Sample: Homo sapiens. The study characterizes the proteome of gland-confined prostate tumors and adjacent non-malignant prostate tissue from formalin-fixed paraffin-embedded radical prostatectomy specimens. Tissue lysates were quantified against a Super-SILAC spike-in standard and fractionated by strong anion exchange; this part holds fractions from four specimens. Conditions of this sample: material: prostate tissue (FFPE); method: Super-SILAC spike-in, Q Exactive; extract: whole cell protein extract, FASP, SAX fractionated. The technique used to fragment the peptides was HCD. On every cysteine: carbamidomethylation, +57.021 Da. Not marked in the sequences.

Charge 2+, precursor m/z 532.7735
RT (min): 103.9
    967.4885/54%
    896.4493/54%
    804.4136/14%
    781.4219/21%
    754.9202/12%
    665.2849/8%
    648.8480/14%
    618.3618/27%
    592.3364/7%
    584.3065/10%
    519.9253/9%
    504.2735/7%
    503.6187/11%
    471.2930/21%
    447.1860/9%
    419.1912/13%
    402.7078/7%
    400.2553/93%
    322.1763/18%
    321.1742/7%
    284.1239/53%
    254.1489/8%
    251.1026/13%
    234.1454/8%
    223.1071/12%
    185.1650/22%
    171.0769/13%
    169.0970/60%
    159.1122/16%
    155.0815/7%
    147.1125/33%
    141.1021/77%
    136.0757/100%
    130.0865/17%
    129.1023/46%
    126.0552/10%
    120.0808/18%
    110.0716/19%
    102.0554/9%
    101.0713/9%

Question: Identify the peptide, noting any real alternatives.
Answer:
1. PADYFAPGVK | secure, 99%

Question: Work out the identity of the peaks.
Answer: 147.1125 is y1 | 400.2553 is y4 | 471.2930 is y5 | 618.3618 is y6 | 781.4219 is y7 | 896.4493 is y8 | 967.4885 is y9 | 169.0970 is b2 | 284.1239 is b3 | 447.1860 is b4 | 129.1023 is y1-H2O | 130.0865 is y1-NH3 | 141.1021 is a2 | 419.1912 is a4 | 155.0815 is internal PG | 254.1489 is internal PGV | 120.0808 is F immonium | 136.0757 is Y immonium

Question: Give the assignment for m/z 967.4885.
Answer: The signal at m/z 967.4885 corresponds to y9, namely the last 9 residues (ADYFAPGVK), charge 1+.

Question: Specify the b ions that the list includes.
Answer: b2, b3 and b4.